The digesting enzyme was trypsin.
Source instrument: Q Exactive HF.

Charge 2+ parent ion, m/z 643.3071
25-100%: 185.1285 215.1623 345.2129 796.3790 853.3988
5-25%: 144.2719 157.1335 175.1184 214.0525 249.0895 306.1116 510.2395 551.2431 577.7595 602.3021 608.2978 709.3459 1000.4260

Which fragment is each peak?
y1 +R 175.1184; y6 608.2978; y7 +T 709.3459; y8 +S 796.3790; y9 +G 853.3988; y10 +M[Oxidation] 1000.4260; y11++ +T 551.2431; b2 +IA 185.1285; y12-H2O++ 577.7595; a2 157.1335; int. TM[Oxidation] 249.0895; int. TM[Oxidation]G 306.1116

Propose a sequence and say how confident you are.
IATM[Oxidation]GSTGTSSTR
Probability correct: 99%
Lower-ranked matches: none close

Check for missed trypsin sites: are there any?
No.

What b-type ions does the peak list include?
b2.